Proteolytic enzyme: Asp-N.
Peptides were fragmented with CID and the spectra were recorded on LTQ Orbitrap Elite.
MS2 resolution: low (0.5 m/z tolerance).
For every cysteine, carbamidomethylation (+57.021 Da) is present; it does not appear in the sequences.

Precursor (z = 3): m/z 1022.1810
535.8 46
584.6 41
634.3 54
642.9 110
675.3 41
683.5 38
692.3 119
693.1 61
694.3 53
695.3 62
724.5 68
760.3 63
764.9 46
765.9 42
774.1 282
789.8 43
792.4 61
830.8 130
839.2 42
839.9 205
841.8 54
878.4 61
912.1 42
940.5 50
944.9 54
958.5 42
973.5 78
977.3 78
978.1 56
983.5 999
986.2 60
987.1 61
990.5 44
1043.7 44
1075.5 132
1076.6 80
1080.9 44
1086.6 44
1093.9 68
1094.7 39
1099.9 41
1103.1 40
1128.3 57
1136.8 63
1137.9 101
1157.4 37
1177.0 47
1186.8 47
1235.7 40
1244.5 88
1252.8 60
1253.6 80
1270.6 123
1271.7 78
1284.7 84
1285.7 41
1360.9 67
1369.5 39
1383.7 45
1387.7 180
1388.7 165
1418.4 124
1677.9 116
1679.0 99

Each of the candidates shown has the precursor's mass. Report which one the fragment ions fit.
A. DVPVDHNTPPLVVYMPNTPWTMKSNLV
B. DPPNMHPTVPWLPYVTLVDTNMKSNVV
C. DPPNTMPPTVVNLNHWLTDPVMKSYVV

A, which is DVPVDHNTPPLVVYMPNTPWTMKSNLV. Matched fragment ions of the b and y series: 24 for A, 8 for B and 3 for C.

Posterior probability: 99%
Assigned peaks:
- 642.9: b12^2
- 692.3: b13^2
- 774.1: b14^2
- 792.4: y7
- 839.9: b15^2
- 878.4: b8
- 940.5: y16^2
- 958.5: b9-17
- 983.5: b26^3
- 1075.5: y9
- 1076.6: y9 isotope
- 1244.5: b22-18^2 or b22-17^2
- 1270.6: y22^2
- 1284.7: b12
- 1285.7: b12 isotope
- 1360.9: b24^2
- 1383.7: b13
- 1387.7: y12
- 1388.7: y12 isotope
- 1677.9: b15
- 1679.0: b15 isotope